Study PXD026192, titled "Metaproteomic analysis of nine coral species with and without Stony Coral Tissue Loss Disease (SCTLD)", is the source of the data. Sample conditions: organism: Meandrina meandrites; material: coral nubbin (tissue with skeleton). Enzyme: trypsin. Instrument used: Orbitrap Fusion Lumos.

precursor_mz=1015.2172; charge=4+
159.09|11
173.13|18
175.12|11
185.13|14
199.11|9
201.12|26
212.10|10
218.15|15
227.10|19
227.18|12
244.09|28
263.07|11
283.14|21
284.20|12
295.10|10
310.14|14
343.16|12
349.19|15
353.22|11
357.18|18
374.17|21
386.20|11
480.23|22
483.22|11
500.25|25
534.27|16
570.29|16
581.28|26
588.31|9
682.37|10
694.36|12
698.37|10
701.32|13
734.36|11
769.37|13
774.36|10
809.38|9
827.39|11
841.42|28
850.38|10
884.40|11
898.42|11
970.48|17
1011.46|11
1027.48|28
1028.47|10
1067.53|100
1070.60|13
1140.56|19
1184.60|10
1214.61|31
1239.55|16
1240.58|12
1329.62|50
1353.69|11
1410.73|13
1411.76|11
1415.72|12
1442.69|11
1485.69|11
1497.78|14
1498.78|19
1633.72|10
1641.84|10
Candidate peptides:
  SLGQNPTEAELQDM[Oxidation]INEVDADGNGTIDFPEFLTMMAK, 0.99
Theoretical neutral mass: 4056.8279 Da
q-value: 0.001
Stretches of unproven order: S1-L2, G3-Q4, P6-E8, Q12-T25, A36-K37
Fragment ions:
173.13 → a2
199.11 → int(PT)
201.12 → b2
212.10 → int(NP)
218.15 → y2
227.10 → int(PE)
244.09 → int(QD)
263.07 → int(DM[Oxidation])
343.16 → int(NEV)
349.19 → y3
357.18 → int(LQD)
374.17 → int(FPE)
386.20 → b4
480.23 → y4
483.22 → b5-NH3
500.25 → b5
534.27 → y9 2+
581.28 → y5
588.31 → int(PEFLT)
694.36 → y6
809.38 → b8-H2O
827.39 → b8
841.42 → y7
898.42 → b9
970.48 → y8
1027.48 → b10
1028.47 → y19-NH3 2+
1067.53 → y9
1140.56 → b11
1214.61 → y10
1329.62 → y11
1442.69 → y12